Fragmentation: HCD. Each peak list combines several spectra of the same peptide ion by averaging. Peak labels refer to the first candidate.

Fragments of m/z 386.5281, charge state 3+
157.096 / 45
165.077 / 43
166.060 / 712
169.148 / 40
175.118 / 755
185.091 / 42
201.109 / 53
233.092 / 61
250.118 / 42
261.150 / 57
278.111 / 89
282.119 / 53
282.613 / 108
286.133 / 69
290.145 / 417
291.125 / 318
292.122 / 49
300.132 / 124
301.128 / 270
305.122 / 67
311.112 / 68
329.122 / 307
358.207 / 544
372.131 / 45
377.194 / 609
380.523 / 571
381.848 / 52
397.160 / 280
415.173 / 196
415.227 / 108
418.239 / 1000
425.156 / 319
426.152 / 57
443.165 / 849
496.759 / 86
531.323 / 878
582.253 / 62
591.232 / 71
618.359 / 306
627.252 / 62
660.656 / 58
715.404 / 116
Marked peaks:
y1 +R: 175.118
y2 +D: 290.145
y3 +K: 418.239
y4 +L: 531.323
y5 +S: 618.359
y6 +P: 715.404
y6^2: 358.207
y7^2 +N: 415.227
y8^2 +Y: 496.759
b2 +H(+27.99)Y: 329.122
b3 +N: 443.165
b5 +PS: 627.252
y3-NH3^2: 201.109
b2-H2O: 311.112
b3-H2O: 425.156
b5-H2O^2: 305.122
a2: 301.128
a3: 415.173
prec-H2O^3: 380.523
PS-CO internal: 157.096
PS internal: 185.091
YN-CO internal: 250.118
YN internal: 278.111
b3-H2O M+1: 426.152
Peptide call: H(+27.99)YNPSLKDR
Confidence in the match: high, 99%
Modified residues: formylation on H1 | Share of listed intensity explained: 72% | Bond coverage: 8 of 8 | Residues whose order the peaks leave open: none